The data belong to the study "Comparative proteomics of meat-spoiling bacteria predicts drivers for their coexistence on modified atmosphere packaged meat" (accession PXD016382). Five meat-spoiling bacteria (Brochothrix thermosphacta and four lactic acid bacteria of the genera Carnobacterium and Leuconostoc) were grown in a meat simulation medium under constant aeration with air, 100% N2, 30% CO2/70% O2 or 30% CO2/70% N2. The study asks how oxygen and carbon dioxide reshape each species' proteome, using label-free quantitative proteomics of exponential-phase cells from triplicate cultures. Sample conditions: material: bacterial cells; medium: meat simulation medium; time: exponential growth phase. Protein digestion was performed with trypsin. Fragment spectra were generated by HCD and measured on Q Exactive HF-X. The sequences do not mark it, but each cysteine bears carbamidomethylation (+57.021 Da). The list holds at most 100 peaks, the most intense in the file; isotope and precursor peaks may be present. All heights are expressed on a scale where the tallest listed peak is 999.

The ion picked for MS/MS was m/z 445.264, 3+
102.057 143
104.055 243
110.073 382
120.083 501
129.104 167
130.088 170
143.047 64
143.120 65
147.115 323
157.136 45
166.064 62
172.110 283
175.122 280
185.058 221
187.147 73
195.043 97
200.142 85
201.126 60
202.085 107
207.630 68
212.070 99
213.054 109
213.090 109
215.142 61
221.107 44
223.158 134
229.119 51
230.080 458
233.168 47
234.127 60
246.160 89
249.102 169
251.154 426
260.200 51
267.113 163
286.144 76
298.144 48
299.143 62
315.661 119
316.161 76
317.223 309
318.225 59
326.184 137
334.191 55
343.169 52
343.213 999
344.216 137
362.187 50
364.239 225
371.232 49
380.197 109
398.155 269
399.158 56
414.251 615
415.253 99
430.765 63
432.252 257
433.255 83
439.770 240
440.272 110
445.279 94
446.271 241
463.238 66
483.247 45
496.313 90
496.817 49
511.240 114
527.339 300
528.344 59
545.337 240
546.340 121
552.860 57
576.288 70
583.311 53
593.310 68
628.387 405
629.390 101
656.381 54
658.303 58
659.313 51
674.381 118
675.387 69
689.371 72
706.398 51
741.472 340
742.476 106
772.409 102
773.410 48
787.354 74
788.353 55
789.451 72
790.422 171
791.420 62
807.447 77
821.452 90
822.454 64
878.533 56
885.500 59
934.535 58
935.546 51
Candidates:
  DNILHLTIAPAR - 0.99
Mods: none; Formula: C59H100N18O17; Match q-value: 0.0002; Source protein: N5-carboxyaminoimidazole ribonucleotide synthase (purK, A0A1D2K8D7); Location: 215-226; Precursor neutral mass: 1332.770 Da
Peaks accounted for: 175.122 is y1; 246.160 is y2; 343.213 is y3; 172.110 is y3++; 414.251 is y4; 207.630 is y4++; 527.339 is y5; 628.387 is y6; 741.472 is y7; 878.533 is y8; 439.770 is y8++; 496.313 is y9++; 552.860 is y10++; 230.080 is b2; 343.169 is b3; 593.310 is b5; 706.398 is b6; 807.447 is b7; 326.184 is y3-NH3; 430.765 is y8-H2O++; 212.070 is b2-H2O; 213.054 is b2-NH3; 576.288 is b5-NH3; 689.371 is b6-NH3; 790.422 is b7-NH3; 202.085 is a2; 187.147 is internal-LT-CO; 215.142 is internal-LT; 223.158 is internal-LH-CO; 251.154 is internal-LH; 364.239 is internal-ILH; 110.073 is imm H; 344.216 is y3 isotope; 415.253 is y4 isotope; 440.272 is y8++ isotope; 496.817 is y9++ isotope; 528.344 is y5 isotope; 629.390 is y6 isotope; 742.476 is y7 isotope; 791.420 is b7-NH3 isotope